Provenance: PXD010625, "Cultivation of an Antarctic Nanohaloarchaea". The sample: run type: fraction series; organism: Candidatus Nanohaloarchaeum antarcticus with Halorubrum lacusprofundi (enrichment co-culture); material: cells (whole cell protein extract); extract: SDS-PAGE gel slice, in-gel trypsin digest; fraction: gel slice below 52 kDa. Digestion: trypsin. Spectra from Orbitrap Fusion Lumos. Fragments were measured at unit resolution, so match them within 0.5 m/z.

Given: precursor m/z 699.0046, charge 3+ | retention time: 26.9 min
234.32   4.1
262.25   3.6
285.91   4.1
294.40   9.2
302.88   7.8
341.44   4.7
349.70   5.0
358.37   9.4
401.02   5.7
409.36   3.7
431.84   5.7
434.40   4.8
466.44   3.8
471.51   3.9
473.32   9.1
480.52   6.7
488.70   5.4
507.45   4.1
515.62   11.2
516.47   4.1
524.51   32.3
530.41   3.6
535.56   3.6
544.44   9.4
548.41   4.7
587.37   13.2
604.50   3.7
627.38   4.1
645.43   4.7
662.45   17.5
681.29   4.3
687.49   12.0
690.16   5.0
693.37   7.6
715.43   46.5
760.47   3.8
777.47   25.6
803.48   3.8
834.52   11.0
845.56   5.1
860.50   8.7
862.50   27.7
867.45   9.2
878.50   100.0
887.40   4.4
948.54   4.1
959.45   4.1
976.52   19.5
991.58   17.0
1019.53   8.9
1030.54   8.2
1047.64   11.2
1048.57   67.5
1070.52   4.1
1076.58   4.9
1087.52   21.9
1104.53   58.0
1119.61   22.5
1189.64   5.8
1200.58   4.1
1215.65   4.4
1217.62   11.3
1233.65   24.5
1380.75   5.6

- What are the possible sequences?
  RMANNQFNAGITDNNSLSK
Est. probability: 99%
Next best: none in contention

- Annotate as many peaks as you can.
  234.32 -> y2; 294.40 -> b5²⁺; 358.37 -> b6²⁺; 431.84 -> b7²⁺; 434.40 -> y4; 473.32 -> b4; 524.51 -> b9²⁺; 530.41 -> y5-H2O; 548.41 -> y5; 587.37 -> b5; 645.43 -> y6-NH3; 662.45 -> y6; 687.49 -> a6; 715.43 -> b6; 760.47 -> y7-NH3; 777.47 -> y7; 834.52 -> a7; 862.50 -> b7; 878.50 -> y8; 948.54 -> a8; 959.45 -> b8-NH3; 976.52 -> b8; 991.58 -> y9; 1019.53 -> a9; 1030.54 -> b9-NH3 or y10-H2O; 1047.64 -> b9; 1048.57 -> y10; 1087.52 -> b10-NH3; 1104.53 -> b10; 1119.61 -> y11; 1200.58 -> b11-NH3; 1215.65 -> y12-H2O; 1217.62 -> b11; 1233.65 -> y12; 1380.75 -> y13

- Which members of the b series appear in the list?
  b4, b5, b6, b7, b8, b9, b10 and b11.

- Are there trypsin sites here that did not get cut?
  1 missed: after R1.

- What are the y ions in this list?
  y2, y4, y5, y6, y7, y8, y9, y10, y11, y12 and y13.

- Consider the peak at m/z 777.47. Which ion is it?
  The identity of the m/z 777.47 peak is y7: the last 7 residues (DNNSLSK), charge 1+.